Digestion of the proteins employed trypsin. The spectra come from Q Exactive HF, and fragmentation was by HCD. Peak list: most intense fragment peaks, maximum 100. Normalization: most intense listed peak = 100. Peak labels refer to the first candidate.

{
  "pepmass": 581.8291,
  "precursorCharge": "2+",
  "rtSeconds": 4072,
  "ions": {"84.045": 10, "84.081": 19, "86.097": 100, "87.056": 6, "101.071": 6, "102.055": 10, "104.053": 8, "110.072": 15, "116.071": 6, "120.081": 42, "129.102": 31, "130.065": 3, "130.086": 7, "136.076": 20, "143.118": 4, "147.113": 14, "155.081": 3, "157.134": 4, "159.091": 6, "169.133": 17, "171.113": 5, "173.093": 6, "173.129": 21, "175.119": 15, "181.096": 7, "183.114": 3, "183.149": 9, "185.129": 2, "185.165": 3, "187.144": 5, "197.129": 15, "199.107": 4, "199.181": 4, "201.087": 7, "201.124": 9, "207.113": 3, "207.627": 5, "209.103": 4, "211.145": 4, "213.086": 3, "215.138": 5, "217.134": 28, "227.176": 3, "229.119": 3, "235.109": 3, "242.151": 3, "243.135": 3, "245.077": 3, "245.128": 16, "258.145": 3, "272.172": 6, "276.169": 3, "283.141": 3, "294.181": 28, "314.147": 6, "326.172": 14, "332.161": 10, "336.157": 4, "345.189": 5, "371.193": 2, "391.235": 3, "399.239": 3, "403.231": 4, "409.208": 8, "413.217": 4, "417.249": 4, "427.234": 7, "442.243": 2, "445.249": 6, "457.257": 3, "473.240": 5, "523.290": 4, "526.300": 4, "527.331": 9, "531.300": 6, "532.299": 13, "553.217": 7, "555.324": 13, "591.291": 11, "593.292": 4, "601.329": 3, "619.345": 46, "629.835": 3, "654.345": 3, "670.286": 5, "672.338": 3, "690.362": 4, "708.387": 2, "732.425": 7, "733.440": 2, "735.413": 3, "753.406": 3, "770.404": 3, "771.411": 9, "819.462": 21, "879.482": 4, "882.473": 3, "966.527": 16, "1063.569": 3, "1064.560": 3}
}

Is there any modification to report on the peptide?
Yes. Modification entry: deamidation on N8.

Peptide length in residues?
The peptide has 10 residues.

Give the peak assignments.
84.081 immonium K-NH3 | 86.097 immonium L/I | 120.081 immonium F | 129.102 y1-H2O | 130.086 y1-NH3 | 147.113 y1 | 169.133 a2 | 197.129 b2 | 276.169 y2-H2O | 294.181 y2 | 326.172 internal PIN[Deamidated] | 332.161 internal PFS | 409.208 y3 | 413.217 b4-H2O | 473.240 internal PIN[Deamidated]F | 523.290 y9-H2O++ | 526.300 b5-H2O | 532.299 y9++ | 619.345 y5 | 732.425 y6 | 819.462 y7 | 966.527 y8

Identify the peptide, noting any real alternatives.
{"VPFSIPIN[Deamidated]FK": 0.99}

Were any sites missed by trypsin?
No site was missed.